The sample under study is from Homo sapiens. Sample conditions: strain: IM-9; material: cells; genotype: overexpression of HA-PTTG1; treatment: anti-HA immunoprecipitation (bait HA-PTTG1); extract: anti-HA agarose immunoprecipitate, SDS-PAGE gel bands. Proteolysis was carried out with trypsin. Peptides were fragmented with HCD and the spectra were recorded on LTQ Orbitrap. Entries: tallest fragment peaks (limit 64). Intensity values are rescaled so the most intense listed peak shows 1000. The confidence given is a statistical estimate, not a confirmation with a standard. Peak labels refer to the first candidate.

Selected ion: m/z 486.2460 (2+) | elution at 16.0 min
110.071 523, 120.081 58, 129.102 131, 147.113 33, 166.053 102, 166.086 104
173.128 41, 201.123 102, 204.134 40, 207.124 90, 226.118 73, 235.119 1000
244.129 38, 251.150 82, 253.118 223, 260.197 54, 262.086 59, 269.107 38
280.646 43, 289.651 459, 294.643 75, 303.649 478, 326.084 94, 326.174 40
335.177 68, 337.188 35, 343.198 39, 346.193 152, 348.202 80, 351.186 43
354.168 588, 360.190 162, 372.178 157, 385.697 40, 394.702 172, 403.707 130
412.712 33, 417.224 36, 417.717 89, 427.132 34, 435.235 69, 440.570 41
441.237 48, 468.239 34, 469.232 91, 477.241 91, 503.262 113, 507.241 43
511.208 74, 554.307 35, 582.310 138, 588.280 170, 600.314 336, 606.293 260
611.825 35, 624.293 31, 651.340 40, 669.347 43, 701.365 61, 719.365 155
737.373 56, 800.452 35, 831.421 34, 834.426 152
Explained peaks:
- 110.071: H immonium
- 120.081: F immonium
- 166.086: y1
- 173.128: internal-LS-CO
- 201.123: internal-LS
- 207.124: a2
- 235.119: b2
- 251.150: internal-HL
- 253.118: y2
- 294.643: b5-H2O²⁺
- 303.649: b5²⁺
- 348.202: internal-PHL
- 351.186: b6-H2O²⁺
- 354.168: b3-H2O
- 360.190: b6²⁺
- 372.178: b3
- 394.702: b7-H2O²⁺
- 403.707: b7²⁺
- 417.717: y7²⁺
- 435.235: internal-PHLS
- 441.237: a4
- 469.232: b4
- 477.241: prec-H2O²⁺
- 503.262: y4
- 582.310: y5-H2O
- 588.280: b5-H2O
- 600.314: y5
- 606.293: b5
- 669.347: internal-PHPHLS
- 701.365: b6-H2O
- 737.373: y6
- 834.426: y7
Assignment: HPHPHLSF
Estimated confidence: 0.99
Runners-up: nothing close
Mods: none; Molecular formula: C46H62N14O10; Theoretical neutral mass: 970.4773 Da; Share of listed intensity explained: 73%; Bonds covered: 7 of 7; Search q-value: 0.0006; Observed mass: 970.477 Da; Specificity: one end was not made by the enzyme